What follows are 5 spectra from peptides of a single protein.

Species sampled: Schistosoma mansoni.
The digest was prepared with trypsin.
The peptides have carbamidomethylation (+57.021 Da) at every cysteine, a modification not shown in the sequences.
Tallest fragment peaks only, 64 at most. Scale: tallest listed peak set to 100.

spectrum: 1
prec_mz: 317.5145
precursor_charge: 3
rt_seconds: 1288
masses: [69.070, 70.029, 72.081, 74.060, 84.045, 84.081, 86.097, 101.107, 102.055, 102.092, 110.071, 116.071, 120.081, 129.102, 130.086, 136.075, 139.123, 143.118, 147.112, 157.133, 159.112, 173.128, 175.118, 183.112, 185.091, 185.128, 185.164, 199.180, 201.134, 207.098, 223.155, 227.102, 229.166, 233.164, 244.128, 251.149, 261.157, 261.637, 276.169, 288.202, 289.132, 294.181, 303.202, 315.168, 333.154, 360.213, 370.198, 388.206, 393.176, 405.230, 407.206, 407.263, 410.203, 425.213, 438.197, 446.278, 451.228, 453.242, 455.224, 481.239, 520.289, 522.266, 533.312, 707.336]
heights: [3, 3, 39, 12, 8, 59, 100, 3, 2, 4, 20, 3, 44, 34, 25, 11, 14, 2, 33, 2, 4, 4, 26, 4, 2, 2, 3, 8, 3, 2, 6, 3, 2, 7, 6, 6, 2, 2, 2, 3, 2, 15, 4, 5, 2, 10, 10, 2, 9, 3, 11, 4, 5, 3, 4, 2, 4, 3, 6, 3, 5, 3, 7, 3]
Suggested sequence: KDQTALFK [almost certain]
Peaks accounted for:
- y1 2+, 74.060
- imm Q-NH3, 84.045
- imm K-NH3, 84.081
- imm L/I, 86.097
- a1, 101.107
- imm F, 120.081
- y1-H2O, 129.102
- y1-NH3, 130.086
- y1, 147.112
- b2-NH3, 227.102
- b2, 244.128
- y2-H2O, 276.169
- y2, 294.181
- y3, 407.263
- b4-H2O, 455.224

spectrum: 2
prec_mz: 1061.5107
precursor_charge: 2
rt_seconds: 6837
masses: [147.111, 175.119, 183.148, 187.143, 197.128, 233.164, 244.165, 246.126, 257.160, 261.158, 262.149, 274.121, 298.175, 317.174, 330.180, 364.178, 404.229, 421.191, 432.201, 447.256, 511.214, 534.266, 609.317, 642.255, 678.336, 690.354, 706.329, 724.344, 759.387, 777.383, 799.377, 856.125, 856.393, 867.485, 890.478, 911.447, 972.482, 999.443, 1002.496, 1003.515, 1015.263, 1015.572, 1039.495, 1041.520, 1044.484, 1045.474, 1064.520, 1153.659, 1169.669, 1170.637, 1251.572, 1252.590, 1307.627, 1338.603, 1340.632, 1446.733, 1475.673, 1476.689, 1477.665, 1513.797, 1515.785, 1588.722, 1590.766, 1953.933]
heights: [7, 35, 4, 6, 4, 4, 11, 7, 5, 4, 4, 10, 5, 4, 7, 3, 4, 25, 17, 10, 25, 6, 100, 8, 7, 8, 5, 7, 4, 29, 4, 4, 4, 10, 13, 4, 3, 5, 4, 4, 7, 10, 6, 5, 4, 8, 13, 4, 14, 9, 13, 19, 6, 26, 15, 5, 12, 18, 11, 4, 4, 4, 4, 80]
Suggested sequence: LFCILHSPDELHVEPCR [almost certain]
Peaks accounted for:
- y1, 175.119
- a2, 233.164
- b2, 261.158
- b3, 421.191
- y3, 432.201
- b4, 534.266
- y8, 1039.495
- y10, 1251.572
- b11-H2O, 1307.627
- y11, 1338.603
- y12, 1475.673
- y13, 1588.722

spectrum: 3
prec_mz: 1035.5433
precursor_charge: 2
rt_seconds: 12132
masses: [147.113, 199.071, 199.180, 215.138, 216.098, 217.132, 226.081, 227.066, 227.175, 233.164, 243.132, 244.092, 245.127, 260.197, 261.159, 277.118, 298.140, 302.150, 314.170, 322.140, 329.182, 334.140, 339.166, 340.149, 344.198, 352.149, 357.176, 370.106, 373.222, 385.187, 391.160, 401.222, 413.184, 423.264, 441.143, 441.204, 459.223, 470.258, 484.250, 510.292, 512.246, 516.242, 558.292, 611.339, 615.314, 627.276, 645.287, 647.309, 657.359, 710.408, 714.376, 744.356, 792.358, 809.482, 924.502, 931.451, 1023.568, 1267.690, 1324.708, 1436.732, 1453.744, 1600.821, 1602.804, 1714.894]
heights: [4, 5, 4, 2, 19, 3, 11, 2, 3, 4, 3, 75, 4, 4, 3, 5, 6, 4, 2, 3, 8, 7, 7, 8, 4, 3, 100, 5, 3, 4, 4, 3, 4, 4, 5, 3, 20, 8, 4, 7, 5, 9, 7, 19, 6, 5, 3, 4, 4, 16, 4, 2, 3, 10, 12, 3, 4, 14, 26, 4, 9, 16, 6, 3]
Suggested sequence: NELIFEGPFVDVVTSYIK [almost certain]
Peaks accounted for:
- y1, 147.113
- internal LI-CO, 199.180
- internal EL-CO, 215.138
- a2, 216.098
- internal PF-CO, 217.132
- b2-H2O, 226.081
- b2-NH3, 227.066
- internal LI, 227.175
- internal IF-CO, 233.164
- internal EL, 243.132
- b2, 244.092
- internal PF, 245.127
- y2, 260.197
- internal IF, 261.159
- internal FE, 277.118
- internal GPF, 302.150
- internal VDV, 314.170
- a3, 329.182
- internal FEG, 334.140
- b3-H2O, 339.166
- b3-NH3, 340.149
- internal PFV, 344.198
- internal TSY, 352.149
- b3, 357.176
- y3, 423.264
- internal PFVD, 459.223
- b4, 470.258
- y4, 510.292
- internal PFVDV, 558.292
- y5, 611.339
- internal PFVDVV, 657.359
- y6, 710.408
- y7, 809.482
- y8, 924.502
- y9, 1023.568
- y11, 1267.690
- y12, 1324.708
- y13-NH3, 1436.732
- y13, 1453.744
- y14, 1600.821

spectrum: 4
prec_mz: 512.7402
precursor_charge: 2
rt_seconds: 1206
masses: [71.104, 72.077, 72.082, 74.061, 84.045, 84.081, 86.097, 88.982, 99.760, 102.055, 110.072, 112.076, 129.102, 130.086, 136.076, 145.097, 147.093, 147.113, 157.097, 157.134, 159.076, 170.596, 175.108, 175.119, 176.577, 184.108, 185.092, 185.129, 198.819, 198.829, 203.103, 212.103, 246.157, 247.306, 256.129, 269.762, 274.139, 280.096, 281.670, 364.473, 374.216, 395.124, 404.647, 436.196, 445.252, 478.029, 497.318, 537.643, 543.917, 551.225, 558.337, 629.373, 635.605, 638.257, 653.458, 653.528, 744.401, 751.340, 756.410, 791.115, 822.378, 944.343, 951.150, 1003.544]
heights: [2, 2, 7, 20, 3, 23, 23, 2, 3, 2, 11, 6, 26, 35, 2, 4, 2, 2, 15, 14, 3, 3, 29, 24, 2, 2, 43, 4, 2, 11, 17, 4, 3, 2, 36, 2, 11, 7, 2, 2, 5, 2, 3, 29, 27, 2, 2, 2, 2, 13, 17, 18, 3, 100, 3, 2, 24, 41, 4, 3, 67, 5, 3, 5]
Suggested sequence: TTAISDTCR [almost certain]
Peaks accounted for:
- a1, 74.061
- imm L/I, 86.097
- internal AI-CO, 157.134
- a2, 175.108
- y1, 175.119
- b2-H2O, 185.092
- internal AI, 185.129
- b2, 203.103
- b3-H2O, 256.129
- b3, 274.139
- y3, 436.196
- y4, 551.225
- y5, 638.257
- y6, 751.340
- y7, 822.378

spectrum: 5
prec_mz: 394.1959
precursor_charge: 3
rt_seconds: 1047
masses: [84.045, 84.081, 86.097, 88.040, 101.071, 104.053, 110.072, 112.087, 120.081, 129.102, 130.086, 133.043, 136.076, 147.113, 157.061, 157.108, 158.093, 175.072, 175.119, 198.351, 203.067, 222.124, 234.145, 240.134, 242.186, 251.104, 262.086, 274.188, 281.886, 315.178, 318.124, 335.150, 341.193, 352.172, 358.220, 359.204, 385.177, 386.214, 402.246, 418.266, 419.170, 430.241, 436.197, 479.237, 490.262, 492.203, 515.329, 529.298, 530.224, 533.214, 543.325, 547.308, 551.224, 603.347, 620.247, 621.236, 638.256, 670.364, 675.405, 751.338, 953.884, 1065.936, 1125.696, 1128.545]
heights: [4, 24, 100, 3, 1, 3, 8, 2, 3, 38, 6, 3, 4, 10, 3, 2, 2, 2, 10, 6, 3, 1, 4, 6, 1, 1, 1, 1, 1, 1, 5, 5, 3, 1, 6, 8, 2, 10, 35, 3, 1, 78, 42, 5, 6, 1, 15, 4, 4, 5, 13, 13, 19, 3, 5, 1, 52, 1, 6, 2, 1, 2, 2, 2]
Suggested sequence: RTTAISDTCR [almost certain]
Peaks accounted for:
- imm L/I, 86.097
- imm D, 88.040
- imm R-NH3, 112.087
- imm C(cam), 133.043
- y1-H2O, 157.108
- y1-NH3, 158.093
- internal SD-CO, 175.072
- y1, 175.119
- internal SD, 203.067
- internal TC, 262.086
- y2-NH3, 318.124
- y2, 335.150
- b3-H2O, 341.193
- b3, 359.204
- a4, 402.246
- y3-NH3, 419.170
- b4, 430.241
- y3, 436.197
- a5, 515.329
- y4-H2O, 533.214
- b5, 543.325
- y4, 551.224
- y5-H2O, 620.247
- y5-NH3, 621.236
- y5, 638.256
- y6, 751.338

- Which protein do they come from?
  Putative vesicle-associated membrane protein (Vamp) (G4VKP4).

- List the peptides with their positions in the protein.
  NELIFEGPFVDVVTSYIK (15-32), LFCILHSPDELHVEPCR (121-137), KDQTALFK (226-233), RTTAISDTCR (304-313), TTAISDTCR (305-313).

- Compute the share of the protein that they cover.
  The coverage comes to 53 of 363 residues, or 15%.